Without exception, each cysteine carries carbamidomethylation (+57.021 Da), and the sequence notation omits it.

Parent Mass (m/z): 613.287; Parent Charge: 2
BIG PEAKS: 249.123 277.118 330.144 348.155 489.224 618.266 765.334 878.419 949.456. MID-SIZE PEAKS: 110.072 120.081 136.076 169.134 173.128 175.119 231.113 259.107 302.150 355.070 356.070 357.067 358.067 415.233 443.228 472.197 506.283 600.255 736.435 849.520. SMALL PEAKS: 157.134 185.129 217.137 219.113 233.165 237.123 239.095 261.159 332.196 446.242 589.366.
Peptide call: EFALFEPGCR [0.99]
Chemical formula: C55H80N14O16S
Theoretical neutral mass: 1224.5597 Da
Matched intensity: 78%
Backbone bonds with an ion: 6 of 9
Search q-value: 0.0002
Species: Phaffia rhodozyma
Stretches of unproven order: E1-F2, P7-C9
Fragment ions: 175.119: y1; 489.224: y4; 618.266: y5; 765.334: y6; 878.419: y7; 949.456: y8; 277.118: b2; 348.155: b3; 472.197: y4-NH3; 600.255: y5-H2O; 259.107: b2-H2O; 330.144: b3-H2O; 443.228: b4-H2O; 249.123: a2; 157.134: internal AL-CO; 185.129: internal AL; 219.113: internal FA; 233.165: internal LF-CO; 261.159: internal LF; 332.196: internal FAL; 120.081: Imm-F

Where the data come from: This sample is of Phaffia rhodozyma origin. Conditions of this sample: strain: CBS 6938; genotype: wild type; material: cells; time: 12 h culture; extract: K-ε-GG ubiquitin remnant peptide enrichment. Enzymatic digestion was performed using trypsin. The spectra come from Q Exactive HF-X, and fragmentation was by HCD.